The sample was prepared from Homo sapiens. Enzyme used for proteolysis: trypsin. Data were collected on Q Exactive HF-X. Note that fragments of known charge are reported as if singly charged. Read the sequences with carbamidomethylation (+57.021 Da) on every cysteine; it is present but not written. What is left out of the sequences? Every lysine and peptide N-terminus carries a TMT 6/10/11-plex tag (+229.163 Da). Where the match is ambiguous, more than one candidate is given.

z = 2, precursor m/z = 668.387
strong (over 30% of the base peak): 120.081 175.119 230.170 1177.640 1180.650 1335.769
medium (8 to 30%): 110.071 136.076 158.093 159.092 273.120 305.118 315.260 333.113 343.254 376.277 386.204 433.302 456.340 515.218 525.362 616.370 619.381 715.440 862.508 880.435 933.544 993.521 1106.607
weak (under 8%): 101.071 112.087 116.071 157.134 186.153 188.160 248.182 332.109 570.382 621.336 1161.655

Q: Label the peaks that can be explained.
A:
- y1, 175.119
- y5, 621.336
- y7, 880.435
- y8, 993.521
- b1, 343.254
- b2, 456.340
- b3, 616.370
- b4, 715.440
- b5, 862.508
- b6, 933.544
- b8, 1161.655
- y1-NH3, 158.093
- y2-NH3, 273.120
- y3-NH3, 386.204
- a1, 315.260
- precursor, 1335.769
- Imm-R-NH3, 112.087
- Imm-F, 120.081
- tag ion, 230.170

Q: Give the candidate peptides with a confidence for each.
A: LLCVFALDR
ID confidence: 0.99
Next best: nothing close

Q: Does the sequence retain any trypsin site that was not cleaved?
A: No.

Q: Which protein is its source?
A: TATA-binding protein-associated factor 172 (BTAF1, O14981), residues 346 to 354.

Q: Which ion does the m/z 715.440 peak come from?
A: That peak, m/z 715.440, is b4: the first 4 residues (LLCV), charge 1+.

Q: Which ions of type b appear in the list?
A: b1, b2, b3, b4, b5, b6 and b8.